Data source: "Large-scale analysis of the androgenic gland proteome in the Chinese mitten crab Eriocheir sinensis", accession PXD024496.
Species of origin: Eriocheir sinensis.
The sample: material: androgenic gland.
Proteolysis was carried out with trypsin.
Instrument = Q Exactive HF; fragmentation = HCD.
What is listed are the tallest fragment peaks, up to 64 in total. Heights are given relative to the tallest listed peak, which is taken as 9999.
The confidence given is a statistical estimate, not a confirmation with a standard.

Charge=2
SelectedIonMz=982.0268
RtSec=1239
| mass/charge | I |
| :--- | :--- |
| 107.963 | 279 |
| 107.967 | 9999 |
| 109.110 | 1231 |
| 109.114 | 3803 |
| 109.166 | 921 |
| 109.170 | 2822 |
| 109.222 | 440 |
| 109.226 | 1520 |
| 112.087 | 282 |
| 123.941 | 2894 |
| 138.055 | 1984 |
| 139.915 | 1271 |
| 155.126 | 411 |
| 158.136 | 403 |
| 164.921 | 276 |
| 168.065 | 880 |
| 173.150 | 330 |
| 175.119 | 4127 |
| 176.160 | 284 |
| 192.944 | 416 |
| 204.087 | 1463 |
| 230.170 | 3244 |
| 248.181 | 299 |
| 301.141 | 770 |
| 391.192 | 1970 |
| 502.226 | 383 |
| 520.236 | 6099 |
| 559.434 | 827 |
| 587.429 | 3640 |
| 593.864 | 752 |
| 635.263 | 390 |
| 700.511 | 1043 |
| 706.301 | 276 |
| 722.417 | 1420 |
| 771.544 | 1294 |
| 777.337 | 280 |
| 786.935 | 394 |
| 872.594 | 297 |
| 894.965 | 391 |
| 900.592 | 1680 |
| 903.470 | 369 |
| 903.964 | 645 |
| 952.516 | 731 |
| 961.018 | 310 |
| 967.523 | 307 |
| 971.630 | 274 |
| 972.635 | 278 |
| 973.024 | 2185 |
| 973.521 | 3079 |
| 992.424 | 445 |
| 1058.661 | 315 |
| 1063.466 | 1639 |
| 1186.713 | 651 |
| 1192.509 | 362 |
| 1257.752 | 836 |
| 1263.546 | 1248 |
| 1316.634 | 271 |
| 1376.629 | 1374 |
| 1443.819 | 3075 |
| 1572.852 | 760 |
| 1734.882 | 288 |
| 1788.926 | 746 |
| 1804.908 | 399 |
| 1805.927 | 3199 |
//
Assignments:
y1 175.119
y3 391.192
y4 520.236
y5 635.263
y6 706.301
y7 777.337
y9 992.424
y10 1063.466
y11 1192.509
y12 1263.546
y13 1376.629
b1 587.429
b2 700.511
b3 771.544
b4 900.592
b5 971.630
b6 1058.661
b7 1186.713
b7^2 593.864
b8 1257.752
b10 1443.819
b10^2 722.417
b11 1572.852
b11^2 786.935
b13 1788.926
b13^2 894.965
y4-18 502.226
a1 559.434
a4 872.594
precursor-18^2 973.024
precursor-17^2 973.521
immonium R-17 112.087
whole tag 230.170
b5 isotope 972.635
Candidate: (+229.16)-K(+229.16)LAEASQAADESER, 99%
Calculated mass: 1962.0424 Da; Precursor error: -1.7 ppm; Backbone bonds with an ion: 12 of 13; Source protein: Tropomyosin (A4URH3); Observed mass: 1962.039 Da; Peptide ends: one end was not made by the enzyme